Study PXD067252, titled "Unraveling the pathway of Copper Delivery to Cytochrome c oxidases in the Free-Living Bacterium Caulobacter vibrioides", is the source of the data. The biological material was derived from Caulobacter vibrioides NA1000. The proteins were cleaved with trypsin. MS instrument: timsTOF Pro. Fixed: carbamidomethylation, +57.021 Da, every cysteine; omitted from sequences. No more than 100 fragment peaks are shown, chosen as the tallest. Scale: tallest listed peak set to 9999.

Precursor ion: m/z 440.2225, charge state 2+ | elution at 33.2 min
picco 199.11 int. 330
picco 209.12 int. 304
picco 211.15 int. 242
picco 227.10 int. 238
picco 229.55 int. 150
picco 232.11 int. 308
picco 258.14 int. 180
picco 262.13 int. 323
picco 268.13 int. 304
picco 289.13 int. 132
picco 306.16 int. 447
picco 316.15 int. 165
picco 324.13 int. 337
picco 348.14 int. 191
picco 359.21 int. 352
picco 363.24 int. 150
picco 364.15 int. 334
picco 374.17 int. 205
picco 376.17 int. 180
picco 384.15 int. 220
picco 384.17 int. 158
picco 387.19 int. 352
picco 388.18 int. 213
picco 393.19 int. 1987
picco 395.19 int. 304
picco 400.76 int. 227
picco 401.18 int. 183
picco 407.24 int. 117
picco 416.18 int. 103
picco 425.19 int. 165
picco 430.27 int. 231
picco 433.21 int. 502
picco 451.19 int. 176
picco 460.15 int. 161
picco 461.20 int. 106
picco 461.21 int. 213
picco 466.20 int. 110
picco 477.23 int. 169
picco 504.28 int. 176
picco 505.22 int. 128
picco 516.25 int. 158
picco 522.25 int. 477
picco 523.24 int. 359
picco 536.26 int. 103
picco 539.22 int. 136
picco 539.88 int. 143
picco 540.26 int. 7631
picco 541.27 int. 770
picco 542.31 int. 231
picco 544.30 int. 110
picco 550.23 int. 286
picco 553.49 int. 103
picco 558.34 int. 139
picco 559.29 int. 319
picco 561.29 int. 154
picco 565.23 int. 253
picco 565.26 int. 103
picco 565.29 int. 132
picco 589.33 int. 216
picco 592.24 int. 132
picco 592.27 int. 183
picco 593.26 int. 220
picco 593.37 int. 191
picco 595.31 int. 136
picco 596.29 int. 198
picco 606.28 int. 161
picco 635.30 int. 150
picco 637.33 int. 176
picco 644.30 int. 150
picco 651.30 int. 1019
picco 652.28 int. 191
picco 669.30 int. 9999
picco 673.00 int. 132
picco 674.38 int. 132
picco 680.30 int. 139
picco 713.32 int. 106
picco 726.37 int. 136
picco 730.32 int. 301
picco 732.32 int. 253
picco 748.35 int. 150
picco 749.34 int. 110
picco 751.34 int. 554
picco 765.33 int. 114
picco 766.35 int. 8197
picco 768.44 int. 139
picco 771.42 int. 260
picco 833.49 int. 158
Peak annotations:
- 306.16: y2 +MR
- 393.19: y3 +S
- 540.26: y4 +F
- 669.30: y5 +E
- 766.35: y6 +P
- 289.13: y2-NH3
- 376.17: y3-NH3
- 522.25: y4-H2O
- 651.30: y5-H2O
- 652.28: y5-NH3
- 748.35: y6-H2O
- 199.11: int. PE-CO
- 227.10: int. PE
- 364.15: int. EFS
- 592.24: int. PEFSM
Proposed peptide: LPEFSMR (confidence 0.99)
PTMs: none
Formula: C39H62N10O11S
Theoretical neutral mass: 878.4320 Da
Share of listed intensity explained: 68%
Cleavages seen: 5 of 6
Protein match: Small ribosomal subunit protein uS2 (rpsB, B8GWS3)
Protein positions: 3-9
Stretches of unproven order: M6-R7